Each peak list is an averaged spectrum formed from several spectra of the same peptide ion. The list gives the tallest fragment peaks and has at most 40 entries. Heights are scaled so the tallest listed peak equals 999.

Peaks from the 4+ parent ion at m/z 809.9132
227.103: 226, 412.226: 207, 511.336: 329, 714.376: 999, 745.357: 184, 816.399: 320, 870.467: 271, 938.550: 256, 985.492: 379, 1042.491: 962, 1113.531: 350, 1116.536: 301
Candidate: RVAAIQNGKPIFYMTASFQAPEAGFEHQK, probable, 90%
Formula: C147H222N40O41S
Matched intensity: 59%
Bond coverage: 7 of 28
Source protein: Acyl-CoA thioesterase 2 (tesB, P0AGG2)
Residues: 91-119
Residues whose order the peaks leave open: R1-I5, Q6-K9, P10-Q19, P21-E22, G24-E26, H27-K29
Peak labels:
227.103: 226 (internal PE), 412.226: 207 (y3), 511.336: 329 (b5), 714.376: 999 (none), 745.357: 184 (y6), 816.399: 320 (y7), 870.467: 271 (none), 938.550: 256 (b9), 985.492: 379 (none), 1042.491: 962 (y9), 1113.531: 350 (y10), 1116.536: 301 (none)

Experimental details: Taxon: Escherichia coli. MS2 fragmentation method: HCD.